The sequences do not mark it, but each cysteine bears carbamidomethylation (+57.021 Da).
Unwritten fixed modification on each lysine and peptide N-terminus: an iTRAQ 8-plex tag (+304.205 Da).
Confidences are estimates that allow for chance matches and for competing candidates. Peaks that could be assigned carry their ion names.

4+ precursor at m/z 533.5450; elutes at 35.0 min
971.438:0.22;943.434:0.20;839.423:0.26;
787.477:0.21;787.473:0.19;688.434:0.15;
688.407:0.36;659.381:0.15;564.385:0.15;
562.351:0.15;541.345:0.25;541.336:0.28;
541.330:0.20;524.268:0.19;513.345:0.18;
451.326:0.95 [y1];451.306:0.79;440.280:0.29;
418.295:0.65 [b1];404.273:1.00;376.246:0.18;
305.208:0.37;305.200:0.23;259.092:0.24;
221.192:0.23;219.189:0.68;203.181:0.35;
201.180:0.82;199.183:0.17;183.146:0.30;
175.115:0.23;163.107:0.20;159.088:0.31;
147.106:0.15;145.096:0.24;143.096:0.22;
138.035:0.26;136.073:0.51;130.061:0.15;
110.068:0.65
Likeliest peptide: LLEENLPMDSAYK - uncertain
Precursor neutral mass: 2130.151 Da

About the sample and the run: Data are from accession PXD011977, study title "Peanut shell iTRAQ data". Origin (species): Arachis hypogaea. Digestion enzyme: trypsin. Analysis was carried out on TripleTOF 5600.